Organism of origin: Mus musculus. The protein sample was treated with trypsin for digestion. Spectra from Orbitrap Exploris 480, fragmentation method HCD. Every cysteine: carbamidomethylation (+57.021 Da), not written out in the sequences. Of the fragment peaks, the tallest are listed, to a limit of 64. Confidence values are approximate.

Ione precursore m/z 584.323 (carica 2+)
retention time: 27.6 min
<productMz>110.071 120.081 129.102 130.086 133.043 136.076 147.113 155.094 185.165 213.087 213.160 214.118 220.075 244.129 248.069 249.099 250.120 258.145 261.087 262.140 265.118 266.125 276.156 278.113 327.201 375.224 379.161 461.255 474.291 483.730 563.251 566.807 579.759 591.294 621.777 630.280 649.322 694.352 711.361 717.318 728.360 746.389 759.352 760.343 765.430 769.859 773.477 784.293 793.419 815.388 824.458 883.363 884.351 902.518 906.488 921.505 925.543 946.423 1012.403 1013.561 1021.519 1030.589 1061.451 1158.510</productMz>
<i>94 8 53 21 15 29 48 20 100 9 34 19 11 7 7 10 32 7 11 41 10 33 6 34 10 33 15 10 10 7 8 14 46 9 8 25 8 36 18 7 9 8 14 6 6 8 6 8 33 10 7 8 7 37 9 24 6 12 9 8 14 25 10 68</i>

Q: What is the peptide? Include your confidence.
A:
1) HQESVLVLDK (firm, 99%)

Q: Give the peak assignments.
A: y1+ (147.113) | y2+ (262.140) | y3+ (375.224) | y4+ (474.291) | y7+ (773.477) | y8+ (902.518) | b2+ (266.125) | b6+ (694.352) | b7+ (793.419) | y1-H2O+ (129.102) | y1-NH3+ (130.086) | y2-H2O+ (244.129) | b2-NH3+ (249.099) | a7+ (765.430) | imm H (110.071)
Probable second peptide in the scan: IVNYTPDMSHSEVEK/3 at m/z 583.61, with b2+ (213.160) | y2+ (276.156) | b3+ (327.201) | y5+ (591.294) | y6+ (728.360) | y7+ (815.388) | y8+ (946.423) | y9+ (1061.451) | y10+ (1158.510)